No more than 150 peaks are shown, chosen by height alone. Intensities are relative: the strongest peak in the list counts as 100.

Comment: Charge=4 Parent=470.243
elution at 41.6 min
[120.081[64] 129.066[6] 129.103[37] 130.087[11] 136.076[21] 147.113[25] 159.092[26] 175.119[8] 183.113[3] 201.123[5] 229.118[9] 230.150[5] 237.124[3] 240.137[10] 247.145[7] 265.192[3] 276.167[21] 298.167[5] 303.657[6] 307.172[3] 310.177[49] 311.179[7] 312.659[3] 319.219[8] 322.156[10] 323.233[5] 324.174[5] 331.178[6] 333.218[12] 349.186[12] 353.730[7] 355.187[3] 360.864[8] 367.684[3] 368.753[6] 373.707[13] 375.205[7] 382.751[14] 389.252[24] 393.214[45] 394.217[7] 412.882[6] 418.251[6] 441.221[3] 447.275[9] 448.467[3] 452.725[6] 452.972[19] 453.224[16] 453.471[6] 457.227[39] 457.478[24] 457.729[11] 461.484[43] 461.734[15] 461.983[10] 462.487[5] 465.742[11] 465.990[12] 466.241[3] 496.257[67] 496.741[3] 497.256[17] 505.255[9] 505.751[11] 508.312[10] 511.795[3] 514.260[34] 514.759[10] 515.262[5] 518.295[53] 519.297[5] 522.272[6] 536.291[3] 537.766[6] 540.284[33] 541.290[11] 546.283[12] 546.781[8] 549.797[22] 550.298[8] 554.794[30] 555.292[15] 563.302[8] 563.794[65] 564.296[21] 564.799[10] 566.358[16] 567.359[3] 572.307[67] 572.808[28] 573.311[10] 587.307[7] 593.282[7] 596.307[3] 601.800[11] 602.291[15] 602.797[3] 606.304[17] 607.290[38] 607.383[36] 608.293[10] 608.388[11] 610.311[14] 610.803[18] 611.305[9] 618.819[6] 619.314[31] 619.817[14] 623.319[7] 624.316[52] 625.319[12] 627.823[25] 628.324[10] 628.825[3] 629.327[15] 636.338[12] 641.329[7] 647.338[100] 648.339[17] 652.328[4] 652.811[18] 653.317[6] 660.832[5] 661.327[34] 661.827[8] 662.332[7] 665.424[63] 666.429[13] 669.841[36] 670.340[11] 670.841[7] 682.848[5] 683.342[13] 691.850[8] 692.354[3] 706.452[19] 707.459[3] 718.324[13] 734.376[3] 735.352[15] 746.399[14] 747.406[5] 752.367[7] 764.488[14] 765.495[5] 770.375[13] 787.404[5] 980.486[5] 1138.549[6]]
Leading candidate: KTYFTEKEVQQWYK
ID confidence: 0.99
PTMs: none
Calculated mass: 1876.9359 Da
Explained intensity: 51%
Bonds covered: 12 of 13
Taxon: Homo sapiens
Precursor neutral mass: 1876.943 Da
Marked peaks:
imm(F): 120.081
y1-18: 129.103
y1-17: 130.087
imm(Y): 136.076
y1: 147.113
imm(W): 159.092
internal EV-28: 201.123
internal EV: 229.118
b2: 230.150
y2: 310.177
y2 isotope: 311.179
y4^2+: 312.659
b3-18: 375.205
b3: 393.214
b3 isotope: 394.217
b7-17^2+: 441.221
prec-18^4+: 465.742
prec-17^4+: 465.990
prec-17^4+ isotope: 466.241
y3: 496.257
y3 isotope: 497.256
b8-18^2+: 505.255
b8-17^2+: 505.751
b8^2+: 514.260
b8^2+ isotope: 514.759
b8^2+ 2nd isotope: 515.262
b4-18: 522.272
b4: 540.284
b4 isotope: 541.290
y8-17^2+: 546.283
y8-17^2+ isotope: 546.781
y8^2+: 554.794
y8^2+ isotope: 555.292
b9^2+: 563.794
b9^2+ isotope: 564.296
b9^2+ 2nd isotope: 564.799
y4-18: 606.304
y4-17: 607.290
y4-17 isotope: 608.293
y9-18^2+: 610.311
y9-17^2+: 610.803
y9-17^2+ isotope: 611.305
b10-18^2+: 618.819
y9^2+: 619.314
y9^2+ isotope: 619.817
b5-18: 623.319
y4: 624.316
y4 isotope: 625.319
b10^2+: 627.823
b10^2+ isotope: 628.324
b10^2+ 2nd isotope: 628.825
b5: 641.329
y10-18^2+: 660.832
y10-17^2+: 661.327
y10-17^2+ isotope: 661.827
y10-17^2+ 2nd isotope: 662.332
y10^2+: 669.841
y10^2+ isotope: 670.340
y10^2+ 2nd isotope: 670.841
b11-18^2+: 682.848
b11-17^2+: 683.342
b11^2+: 691.850
b11^2+ isotope: 692.354
y5-17: 735.352
y5: 752.367
b6: 770.375
y7: 980.486

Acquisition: Organism of origin: Homo sapiens. enzyme=trypsin. MS2 fragmentation method: HCD.